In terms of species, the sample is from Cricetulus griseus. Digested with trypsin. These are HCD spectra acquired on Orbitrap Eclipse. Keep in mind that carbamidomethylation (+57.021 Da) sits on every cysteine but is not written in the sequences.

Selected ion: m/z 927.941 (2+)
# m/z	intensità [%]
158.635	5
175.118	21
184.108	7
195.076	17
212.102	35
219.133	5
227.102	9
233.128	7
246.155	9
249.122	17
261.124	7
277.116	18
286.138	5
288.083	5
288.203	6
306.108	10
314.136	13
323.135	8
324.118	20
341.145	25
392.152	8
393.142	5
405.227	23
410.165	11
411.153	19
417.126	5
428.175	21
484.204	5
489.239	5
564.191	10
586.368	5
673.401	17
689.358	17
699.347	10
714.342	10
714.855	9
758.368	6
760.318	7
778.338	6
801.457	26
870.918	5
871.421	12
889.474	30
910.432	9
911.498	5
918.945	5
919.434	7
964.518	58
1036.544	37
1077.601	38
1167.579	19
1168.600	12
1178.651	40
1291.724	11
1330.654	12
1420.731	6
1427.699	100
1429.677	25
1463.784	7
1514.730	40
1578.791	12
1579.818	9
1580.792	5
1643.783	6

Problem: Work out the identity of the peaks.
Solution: {"y1": 175.12, "y2": 246.16, "y4": 489.24, "y6": 689.36, "y8": 889.47, "y9": 1036.54, "y10": 1167.58, "y11": 1330.65, "y12": 1427.70, "y12++": 714.34, "y13": 1514.73, "y14": 1643.78, "y15++": 870.92, "b2": 212.10, "b3": 341.15, "b4": 428.18, "b2-NH3": 195.08, "b3-H2O": 323.14, "b3-NH3": 324.12, "b4-H2O": 410.17, "b4-NH3": 411.15, "a2": 184.11, "precursor-NH3++": 919.43, "int. PE": 227.10, "int. PY-CO": 233.13, "int. PY": 261.12, "int. PES": 314.14}

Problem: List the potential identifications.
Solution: NPESPYMFSLSLNEAR - 90%
Looks chimeric with: FEDGDLTLYQSNAILR, charge 2, m/z 927.96; its peaks: b2 277.12, y2 288.20, b5 564.19, y5 586.37, y6 673.40, y7 801.46, y8 964.52, y9 1077.60, y10 1178.65, y13 1463.78